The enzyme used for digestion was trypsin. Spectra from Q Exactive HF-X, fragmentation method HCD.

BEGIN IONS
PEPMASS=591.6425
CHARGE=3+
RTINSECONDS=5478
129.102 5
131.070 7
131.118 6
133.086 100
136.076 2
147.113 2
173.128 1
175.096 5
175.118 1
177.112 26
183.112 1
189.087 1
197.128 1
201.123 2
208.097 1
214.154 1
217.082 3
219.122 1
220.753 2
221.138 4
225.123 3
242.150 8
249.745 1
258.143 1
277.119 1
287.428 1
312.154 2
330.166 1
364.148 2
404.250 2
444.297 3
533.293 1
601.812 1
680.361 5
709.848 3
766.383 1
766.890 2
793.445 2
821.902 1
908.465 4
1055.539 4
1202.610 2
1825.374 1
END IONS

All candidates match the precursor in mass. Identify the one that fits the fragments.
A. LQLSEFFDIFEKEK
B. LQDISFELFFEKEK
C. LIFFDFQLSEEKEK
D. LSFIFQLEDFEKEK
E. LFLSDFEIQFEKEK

It is A, LQLSEFFDIFEKEK.

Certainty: 99%
Fragment assignments:
- 129.102: y1-H2O
- 147.113: y1
- 214.154: a2
- 225.123: b2-NH3
- 242.150: b2
- 258.143: y2-H2O
- 404.250: y3
- 533.293: y4
- 601.812: y9 2+
- 680.361: y5
- 709.848: y11 2+
- 766.383: y12 2+
- 766.890: y12 2+ 13C
- 793.445: y6
- 821.902: y13-NH3 2+
- 908.465: y7
- 1055.539: y8
- 1202.610: y9